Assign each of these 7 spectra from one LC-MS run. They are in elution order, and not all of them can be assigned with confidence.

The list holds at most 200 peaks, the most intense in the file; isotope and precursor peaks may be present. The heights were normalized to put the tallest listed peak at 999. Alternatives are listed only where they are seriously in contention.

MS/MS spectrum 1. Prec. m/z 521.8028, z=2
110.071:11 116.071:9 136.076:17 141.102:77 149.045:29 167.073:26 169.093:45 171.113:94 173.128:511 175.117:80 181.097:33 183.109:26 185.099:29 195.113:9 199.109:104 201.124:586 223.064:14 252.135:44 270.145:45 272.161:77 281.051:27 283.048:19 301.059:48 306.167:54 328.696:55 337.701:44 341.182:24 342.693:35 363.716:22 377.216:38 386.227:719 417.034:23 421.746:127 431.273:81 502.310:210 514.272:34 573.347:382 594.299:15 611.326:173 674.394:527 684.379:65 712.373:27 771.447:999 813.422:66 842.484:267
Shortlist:
1. SLAPTAAAK[+57.0215]R (confidence 75%)
Measured neutral mass: 1041.591 Da
Peaks accounted for:
- 171.113: int. PT-CO
- 173.128: a2
- 175.117: y1
- 181.097: int. PT-H2O
- 199.109: int. PT
- 201.124: b2
- 252.135: int. APT-H2O
- 270.145: int. APT
- 272.161: b3
- 328.696: y6-H2O^2
- 337.701: y6^2
- 341.182: int. APTA
- 386.227: y7^2
- 421.746: y8^2
- 431.273: y3
- 502.310: y4
- 573.347: y5
- 674.394: y6
- 771.447: y7
- 842.484: y8

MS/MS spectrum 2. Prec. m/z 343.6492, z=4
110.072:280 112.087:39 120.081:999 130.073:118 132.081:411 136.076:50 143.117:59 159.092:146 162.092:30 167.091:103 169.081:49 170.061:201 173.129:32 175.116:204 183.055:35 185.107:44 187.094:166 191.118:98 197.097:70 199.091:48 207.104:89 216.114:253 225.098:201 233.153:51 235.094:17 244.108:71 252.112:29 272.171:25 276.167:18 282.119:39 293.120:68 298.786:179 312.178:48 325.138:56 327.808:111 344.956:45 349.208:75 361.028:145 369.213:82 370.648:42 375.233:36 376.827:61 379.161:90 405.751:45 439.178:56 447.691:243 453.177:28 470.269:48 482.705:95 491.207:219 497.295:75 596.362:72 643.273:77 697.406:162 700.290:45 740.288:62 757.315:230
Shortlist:
1. GWFSHNC[+57.0215]NH[+57.0215]R (confidence 60%)
Measured neutral mass: 1370.568 Da
Peaks accounted for:
- 110.072: immonium H
- 112.087: immonium R-NH3
- 120.081: immonium F
- 159.092: immonium W
- 175.116: y1
- 216.114: a2
- 225.098: int. SH
- 244.108: b2
- 327.808: y7^3
- 370.648: y5-NH3^2
- 376.827: y8^3
- 379.161: y5^2
- 439.178: y6-NH3^2
- 447.691: y6^2
- 491.207: y7^2
- 643.273: y4
- 740.288: y5-NH3
- 757.315: y5

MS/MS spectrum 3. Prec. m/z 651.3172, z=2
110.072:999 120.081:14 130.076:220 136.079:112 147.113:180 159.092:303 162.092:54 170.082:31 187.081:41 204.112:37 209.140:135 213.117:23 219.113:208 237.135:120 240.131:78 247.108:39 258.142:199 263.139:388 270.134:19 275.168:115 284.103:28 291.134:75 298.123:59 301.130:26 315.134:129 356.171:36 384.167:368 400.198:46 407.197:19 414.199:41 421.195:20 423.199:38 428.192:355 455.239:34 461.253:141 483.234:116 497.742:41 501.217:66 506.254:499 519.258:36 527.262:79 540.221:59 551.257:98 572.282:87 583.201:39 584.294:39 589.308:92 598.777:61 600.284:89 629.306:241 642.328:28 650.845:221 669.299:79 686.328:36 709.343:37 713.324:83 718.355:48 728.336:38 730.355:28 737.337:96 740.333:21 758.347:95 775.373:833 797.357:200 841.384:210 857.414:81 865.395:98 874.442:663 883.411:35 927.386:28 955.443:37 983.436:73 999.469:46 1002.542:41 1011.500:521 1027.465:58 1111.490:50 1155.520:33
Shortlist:
1. [+26.0157]-TYHVGEQWQK (confidence 80%)
Measured neutral mass: 1300.620 Da
Peaks accounted for:
- 110.072: immonium H
- 147.113: y1
- 159.092: immonium W
- 209.140: int. HV-CO
- 237.135: int. HV
- 258.142: y2-NH3
- 263.139: a2
- 275.168: y2
- 291.134: b2
- 301.130: int. YH
- 400.198: a3
- 414.199: int. VGEQ
- 421.195: b7^2
- 423.199: int. HVGE
- 428.192: b3
- 461.253: y3
- 497.742: y8-NH3^2
- 506.254: y8^2
- 527.262: b4
- 572.282: y4-NH3
- 589.308: y4
- 713.324: b6
- 718.355: y5
- 758.347: y6-NH3
- 775.373: y6
- 841.384: b7
- 857.414: y7-NH3
- 874.442: y7
- 999.469: a8
- 1011.500: y8
- 1027.465: b8
- 1155.520: b9

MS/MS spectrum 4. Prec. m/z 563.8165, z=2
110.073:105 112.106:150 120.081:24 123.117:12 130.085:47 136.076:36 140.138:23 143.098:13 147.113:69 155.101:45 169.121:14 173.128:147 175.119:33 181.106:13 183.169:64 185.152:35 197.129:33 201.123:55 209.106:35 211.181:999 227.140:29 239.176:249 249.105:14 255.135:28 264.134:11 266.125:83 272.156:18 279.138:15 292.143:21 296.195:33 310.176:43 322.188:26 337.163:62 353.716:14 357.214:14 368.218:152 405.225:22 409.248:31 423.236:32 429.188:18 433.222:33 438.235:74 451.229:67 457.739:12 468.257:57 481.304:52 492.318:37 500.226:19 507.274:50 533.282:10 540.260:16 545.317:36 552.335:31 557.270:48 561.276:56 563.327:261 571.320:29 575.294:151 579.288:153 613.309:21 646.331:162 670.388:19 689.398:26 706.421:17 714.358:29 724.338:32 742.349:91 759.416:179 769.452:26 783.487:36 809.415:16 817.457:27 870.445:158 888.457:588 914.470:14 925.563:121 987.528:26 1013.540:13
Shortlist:
1. [+26.0157]-LVELAHQYK (confidence 50%)
Measured neutral mass: 1125.618 Da
Peaks accounted for:
- 110.073: immonium H
- 130.085: y1-NH3
- 136.076: immonium Y
- 147.113: y1
- 211.181: a2
- 239.176: b2
- 266.125: int. HQ
- 310.176: y2
- 322.188: int. LAH
- 337.163: int. AHQ
- 368.218: b3
- 429.188: int. HQY
- 438.235: y3
- 451.229: int. ELAH
- 481.304: b4
- 500.226: int. AHQY
- 552.335: b5
- 575.294: y4
- 646.331: y5
- 689.398: b6
- 759.416: y6
- 817.457: b7
- 870.445: y7-H2O
- 888.457: y7
- 987.528: y8

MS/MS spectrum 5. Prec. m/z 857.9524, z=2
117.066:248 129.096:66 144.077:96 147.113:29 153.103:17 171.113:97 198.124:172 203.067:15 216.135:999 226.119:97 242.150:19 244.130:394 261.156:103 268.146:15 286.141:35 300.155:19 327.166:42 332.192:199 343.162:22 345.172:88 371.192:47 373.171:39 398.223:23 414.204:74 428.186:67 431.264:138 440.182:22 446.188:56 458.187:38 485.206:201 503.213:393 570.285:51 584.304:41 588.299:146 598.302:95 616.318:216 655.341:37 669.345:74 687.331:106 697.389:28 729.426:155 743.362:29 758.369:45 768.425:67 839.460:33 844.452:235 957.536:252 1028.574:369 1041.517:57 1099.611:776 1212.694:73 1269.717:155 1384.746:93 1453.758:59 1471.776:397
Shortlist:
1. [+57.0215]-SVSDGIAALDLNAVANK (confidence 50%)
Measured neutral mass: 1713.890 Da
Peaks accounted for:
- 117.066: a1
- 147.113: y1
- 171.113: int. GI
- 203.067: int. SD
- 216.135: a2
- 226.119: b2-H2O
- 242.150: int. GIA
- 244.130: b2
- 261.156: y2
- 286.141: int. DGI
- 300.155: int. ALD
- 332.192: y3
- 343.162: int. DLN
- 371.192: int. AALD
- 373.171: int. SDGI
- 431.264: y4
- 446.188: b4
- 503.213: b5
- 687.331: b7
- 729.426: y7
- 758.369: b8
- 844.452: y8
- 957.536: y9
- 1028.574: y10
- 1099.611: y11
- 1212.694: y12
- 1269.717: y13
- 1384.746: y14
- 1453.758: y15-H2O
- 1471.776: y15

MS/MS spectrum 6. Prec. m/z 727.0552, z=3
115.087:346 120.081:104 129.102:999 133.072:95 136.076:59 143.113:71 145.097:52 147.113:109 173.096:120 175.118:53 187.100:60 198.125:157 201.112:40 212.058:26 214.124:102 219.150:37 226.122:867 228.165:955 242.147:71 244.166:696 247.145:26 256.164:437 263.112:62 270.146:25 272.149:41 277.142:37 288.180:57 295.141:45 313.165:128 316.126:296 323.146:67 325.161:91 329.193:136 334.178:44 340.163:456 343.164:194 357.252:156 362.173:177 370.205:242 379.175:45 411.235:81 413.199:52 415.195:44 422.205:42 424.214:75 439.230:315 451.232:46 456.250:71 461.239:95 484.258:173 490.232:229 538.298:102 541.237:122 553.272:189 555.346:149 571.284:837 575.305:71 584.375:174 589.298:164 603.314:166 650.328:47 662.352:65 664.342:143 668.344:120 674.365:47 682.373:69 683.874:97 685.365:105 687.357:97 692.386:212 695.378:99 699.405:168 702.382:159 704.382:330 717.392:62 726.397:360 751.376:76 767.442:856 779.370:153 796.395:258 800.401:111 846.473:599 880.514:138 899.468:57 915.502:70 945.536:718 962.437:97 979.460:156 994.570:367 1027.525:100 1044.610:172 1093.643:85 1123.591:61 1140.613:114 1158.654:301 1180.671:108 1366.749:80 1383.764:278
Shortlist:
1. [+57.0215]-VVNNSPQPQNVVFDVQIPK (confidence 75%)
Measured neutral mass: 2178.144 Da
Peaks accounted for:
- 120.081: immonium F
- 129.102: a1
- 147.113: y1
- 219.150: int. VF-CO
- 244.166: y2
- 247.145: int. VF
- 256.164: b2
- 316.126: int. NNS
- 340.163: int. PQN
- 343.164: int. DVQ
- 357.252: y3
- 362.173: int. VFD
- 370.205: b3
- 415.195: int. VNNS
- 439.230: int. PQNV
- 451.232: int. PQPQ
- 461.239: int. VVFD
- 490.232: int. FDVQ
- 538.298: int. PQNVV
- 553.272: b5-H2O
- 571.284: b5
- 584.375: y5
- 650.328: b6-H2O
- 664.342: int. PQPQNV
- 682.373: y6-NH3
- 683.874: y12-NH3^2
- 685.365: int. PQNVVF
- 692.386: y12^2
- 699.405: y6
- 779.370: b7-NH3
- 796.395: b7
- 846.473: y7
- 945.536: y8
- 1044.610: y9
- 1158.654: y10
- 1366.749: y12-NH3
- 1383.764: y12

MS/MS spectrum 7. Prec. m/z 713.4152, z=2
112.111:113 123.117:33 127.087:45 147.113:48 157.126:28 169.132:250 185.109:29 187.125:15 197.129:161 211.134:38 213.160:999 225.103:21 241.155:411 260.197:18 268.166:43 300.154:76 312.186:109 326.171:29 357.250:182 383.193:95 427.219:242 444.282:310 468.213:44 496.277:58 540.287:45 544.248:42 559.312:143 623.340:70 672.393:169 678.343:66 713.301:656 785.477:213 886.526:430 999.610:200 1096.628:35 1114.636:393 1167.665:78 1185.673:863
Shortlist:
1. [+26.0157]-TLADLTLLDSPIK (confidence 60%)
Measured neutral mass: 1424.816 Da
Peaks accounted for:
- 147.113: y1
- 213.160: a2
- 241.155: b2
- 260.197: y2
- 300.154: int. LAD
- 357.250: y3
- 427.219: b4
- 444.282: y4
- 559.312: y5
- 623.340: b6-H2O
- 672.393: y6
- 785.477: y7
- 886.526: y8
- 999.610: y9
- 1096.628: y10-H2O
- 1114.636: y10
- 1167.665: y11-H2O
- 1185.673: y11

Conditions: Source organism: Homo sapiens. The protease used was trypsin. Instrument = Orbitrap Exploris 480.